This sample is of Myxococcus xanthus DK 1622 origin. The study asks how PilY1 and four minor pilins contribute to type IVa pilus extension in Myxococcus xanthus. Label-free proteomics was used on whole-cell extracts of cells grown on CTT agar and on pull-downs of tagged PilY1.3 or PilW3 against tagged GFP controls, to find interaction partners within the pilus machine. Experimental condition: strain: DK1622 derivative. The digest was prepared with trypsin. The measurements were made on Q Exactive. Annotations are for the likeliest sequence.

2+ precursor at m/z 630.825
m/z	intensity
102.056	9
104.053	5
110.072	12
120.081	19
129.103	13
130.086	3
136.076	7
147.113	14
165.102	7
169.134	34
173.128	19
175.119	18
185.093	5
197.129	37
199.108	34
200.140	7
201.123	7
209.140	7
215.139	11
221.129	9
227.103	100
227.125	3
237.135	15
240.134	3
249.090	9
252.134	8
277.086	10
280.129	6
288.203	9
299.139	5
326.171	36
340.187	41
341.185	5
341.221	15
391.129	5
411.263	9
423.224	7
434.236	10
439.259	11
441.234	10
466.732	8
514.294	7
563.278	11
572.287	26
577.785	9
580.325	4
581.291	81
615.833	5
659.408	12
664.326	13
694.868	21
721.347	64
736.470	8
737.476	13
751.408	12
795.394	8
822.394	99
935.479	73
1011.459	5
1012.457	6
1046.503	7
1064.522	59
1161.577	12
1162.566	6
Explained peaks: y1 +R 175.119, y4 +STA 434.236, y5 +E 563.278, y6 +T 664.326, y7 +G 721.347, y8 +T 822.394, y9 +L 935.479, y10 +E 1064.522, y11 +P 1161.577, y11^2+ 581.291, b2 +VP 197.129, b3 +E 326.171, b4 +L 439.259, y10-H2O 1046.503, y11-H2O^2+ 572.287, a2 169.134, a4 411.263, int PE-CO 199.108, int LT 215.139, int PE 227.103, int PEL 340.187, int PELT 441.234, imm. E 102.056
Best match: VPELTGTESTAR
Confidence in the match: 0.99
Formula: C52H89N15O21
Bond coverage: 9 of 11
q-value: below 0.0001
From protein: GYF domain-containing protein (MXAN_2752, Q1D8Q4)
Residues: 449-460
Measured neutral mass: 1259.635 Da